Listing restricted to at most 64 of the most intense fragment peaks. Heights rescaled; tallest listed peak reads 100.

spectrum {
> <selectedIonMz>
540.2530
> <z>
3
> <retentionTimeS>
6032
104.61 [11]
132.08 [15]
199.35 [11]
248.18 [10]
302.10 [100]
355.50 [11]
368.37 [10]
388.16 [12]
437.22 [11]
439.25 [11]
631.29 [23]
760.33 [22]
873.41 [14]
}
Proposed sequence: NC(+57.02)LLNMIEGFHDR (90%)
Chemical formula: C68H107N21O21S2
Intensity explained: 31%
Bonds covered: 4 of 12
Protein's organism: Liquorilactobacillus hordei
Observed mass: 1617.737 Da
Fragment ions: y5 631.29; y6 760.33; y7 873.41; b3 388.16; y7^2 437.22

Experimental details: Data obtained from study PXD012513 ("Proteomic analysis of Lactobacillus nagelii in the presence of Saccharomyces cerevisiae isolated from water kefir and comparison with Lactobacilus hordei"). Sample details: organism: Liquorilactobacillus hordei; strain: TMW 1.1822; material: whole culture cells; treatment: none (single culture); time: 10 hour; medium: water kefir medium. Proteolysis: trypsin. Instrument = Q Exactive HF; fragmentation = HCD.